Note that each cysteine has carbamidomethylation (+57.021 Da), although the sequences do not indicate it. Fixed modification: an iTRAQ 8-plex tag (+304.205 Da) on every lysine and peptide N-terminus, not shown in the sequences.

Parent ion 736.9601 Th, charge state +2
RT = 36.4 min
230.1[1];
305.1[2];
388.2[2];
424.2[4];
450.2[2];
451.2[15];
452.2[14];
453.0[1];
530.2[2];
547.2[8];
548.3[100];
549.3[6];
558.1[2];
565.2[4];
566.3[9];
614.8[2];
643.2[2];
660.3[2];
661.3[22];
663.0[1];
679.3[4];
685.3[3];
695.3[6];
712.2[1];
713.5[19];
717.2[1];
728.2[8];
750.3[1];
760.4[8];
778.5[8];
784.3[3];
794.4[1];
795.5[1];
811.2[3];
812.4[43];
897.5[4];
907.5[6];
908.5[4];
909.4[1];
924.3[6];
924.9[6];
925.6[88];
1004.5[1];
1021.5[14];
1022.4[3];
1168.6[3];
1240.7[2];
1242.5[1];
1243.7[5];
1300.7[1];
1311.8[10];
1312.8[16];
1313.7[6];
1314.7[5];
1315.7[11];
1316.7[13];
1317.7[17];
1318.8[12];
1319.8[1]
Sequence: FNFVLPK (secure, 99%)
Elemental formula: C58[13C]14H113N15[15N]2O15
Calculated mass: 1471.9012 Da
Mass error: +3.0 ppm
Matched intensity: 65%
Bond coverage: 6 of 6
Source protein: Acetolactate synthase catalytic subunit, mitochondrial (ILV2, P07342)
Order taken from the database: none
Annotation:
- 548.3: y2
- 925.6: b5
- 812.4: b4
- 661.3: y3
- 713.5: b3
- 451.2: y1
- 1021.5: y6
- 452.2: b1
- 566.3: b2
- 760.4: y4
- 695.3: b3-H2O
- 897.5: a5
- 424.2: a1
- 784.3: a4
- 685.3: a3
- 530.2: y2-H2O
- 794.4: b4-H2O

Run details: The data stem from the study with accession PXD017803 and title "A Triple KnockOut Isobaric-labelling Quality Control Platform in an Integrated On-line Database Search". The material is from Saccharomyces cerevisiae. Proteolytic enzyme: trypsin. Precursor fragmentation: CID. Expect fragment mass errors of up to 0.5 m/z.